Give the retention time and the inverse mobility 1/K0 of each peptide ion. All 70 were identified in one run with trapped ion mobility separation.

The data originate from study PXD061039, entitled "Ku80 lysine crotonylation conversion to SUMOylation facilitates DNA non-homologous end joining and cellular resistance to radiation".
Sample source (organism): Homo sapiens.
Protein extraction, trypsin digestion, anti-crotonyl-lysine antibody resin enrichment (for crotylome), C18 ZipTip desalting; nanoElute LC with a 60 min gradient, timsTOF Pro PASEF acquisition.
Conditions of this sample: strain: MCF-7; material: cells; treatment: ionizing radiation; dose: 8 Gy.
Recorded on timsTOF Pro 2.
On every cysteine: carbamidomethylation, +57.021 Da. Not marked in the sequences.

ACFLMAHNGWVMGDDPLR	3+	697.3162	59.4	0.893
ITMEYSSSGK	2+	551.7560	9.9	0.863
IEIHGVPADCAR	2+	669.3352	14.9	0.971
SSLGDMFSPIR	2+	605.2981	51.1	0.927
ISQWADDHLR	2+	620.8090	14.0	0.956
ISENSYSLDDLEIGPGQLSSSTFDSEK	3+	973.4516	68.7	1.017
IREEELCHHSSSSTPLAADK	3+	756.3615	7.9	0.938
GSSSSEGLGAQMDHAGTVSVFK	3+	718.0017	34.3	0.901
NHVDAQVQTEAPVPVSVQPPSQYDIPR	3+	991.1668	48.6	1.017
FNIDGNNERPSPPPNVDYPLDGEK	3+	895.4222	41.8	0.961
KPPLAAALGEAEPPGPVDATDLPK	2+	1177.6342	52.4	1.322
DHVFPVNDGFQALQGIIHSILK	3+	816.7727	87.6	1.032
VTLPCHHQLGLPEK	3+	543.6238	19.4	0.920
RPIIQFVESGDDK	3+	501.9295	28.2	0.767
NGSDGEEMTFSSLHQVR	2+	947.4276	26.0	1.150
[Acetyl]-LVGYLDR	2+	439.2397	36.9	0.810
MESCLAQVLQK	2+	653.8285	34.9	0.980
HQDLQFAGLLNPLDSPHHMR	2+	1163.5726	46.4	1.329
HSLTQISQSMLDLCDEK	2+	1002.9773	46.9	1.186
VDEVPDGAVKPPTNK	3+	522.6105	14.1	0.886
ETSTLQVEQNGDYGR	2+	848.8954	15.9	1.047
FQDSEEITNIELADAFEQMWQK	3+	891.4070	83.6	0.992
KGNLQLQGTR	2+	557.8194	0.9	0.887
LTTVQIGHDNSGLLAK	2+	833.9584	29.1	1.137
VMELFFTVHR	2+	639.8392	49.0	0.965
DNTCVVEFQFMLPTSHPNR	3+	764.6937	63.9	0.986
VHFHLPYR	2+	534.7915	16.2	0.892
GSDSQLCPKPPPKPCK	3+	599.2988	6.4	0.837
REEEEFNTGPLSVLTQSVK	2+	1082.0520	58.0	1.223
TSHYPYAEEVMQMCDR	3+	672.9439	35.5	0.847
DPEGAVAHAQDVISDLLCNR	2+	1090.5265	76.5	1.283
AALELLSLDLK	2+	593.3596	68.4	0.937
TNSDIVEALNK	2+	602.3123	24.2	0.915
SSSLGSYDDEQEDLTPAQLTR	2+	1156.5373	43.2	1.233
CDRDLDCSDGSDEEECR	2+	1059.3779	6.3	1.135
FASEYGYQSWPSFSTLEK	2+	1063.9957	63.0	1.200
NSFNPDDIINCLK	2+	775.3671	62.1	1.048
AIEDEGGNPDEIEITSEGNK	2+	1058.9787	29.9	1.162
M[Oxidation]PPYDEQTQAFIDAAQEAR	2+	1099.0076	50.1	1.213
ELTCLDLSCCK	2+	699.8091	30.9	0.990
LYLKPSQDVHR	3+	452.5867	7.5	0.777
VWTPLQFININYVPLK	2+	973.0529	86.3	1.194
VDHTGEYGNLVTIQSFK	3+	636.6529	41.4	0.864
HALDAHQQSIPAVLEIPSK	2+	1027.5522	38.3	1.221
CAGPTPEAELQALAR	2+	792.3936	46.9	1.057
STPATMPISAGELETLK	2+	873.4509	52.8	1.125
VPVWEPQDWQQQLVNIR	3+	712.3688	73.9	0.960
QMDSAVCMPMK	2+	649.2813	24.7	0.938
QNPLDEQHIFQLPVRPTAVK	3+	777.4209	51.1	0.968
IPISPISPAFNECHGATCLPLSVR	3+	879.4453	62.2	0.981
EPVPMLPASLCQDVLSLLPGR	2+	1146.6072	87.9	1.292
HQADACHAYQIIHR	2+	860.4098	7.7	1.104
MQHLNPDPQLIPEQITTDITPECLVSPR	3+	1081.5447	74.9	1.112
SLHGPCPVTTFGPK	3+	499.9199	22.0	0.846
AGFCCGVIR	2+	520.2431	19.2	0.830
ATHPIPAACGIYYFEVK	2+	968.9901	47.3	1.159
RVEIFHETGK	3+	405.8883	6.6	0.767
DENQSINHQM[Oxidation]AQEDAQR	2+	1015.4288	5.6	1.130
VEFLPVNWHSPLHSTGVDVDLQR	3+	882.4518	61.7	0.988
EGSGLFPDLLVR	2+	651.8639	67.5	0.955
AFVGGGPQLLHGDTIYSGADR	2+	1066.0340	43.2	1.246
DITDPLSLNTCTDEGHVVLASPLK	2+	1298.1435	65.9	1.350
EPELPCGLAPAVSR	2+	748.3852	41.9	1.008
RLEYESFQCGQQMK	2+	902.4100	19.0	1.116
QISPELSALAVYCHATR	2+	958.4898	47.9	1.231
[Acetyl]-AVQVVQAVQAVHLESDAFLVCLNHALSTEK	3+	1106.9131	88.6	1.283
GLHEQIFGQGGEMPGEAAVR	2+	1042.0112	37.1	1.182
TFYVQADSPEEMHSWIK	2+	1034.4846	47.6	1.215
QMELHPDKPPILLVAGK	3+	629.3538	42.0	0.847
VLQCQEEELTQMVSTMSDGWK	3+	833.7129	77.8	1.059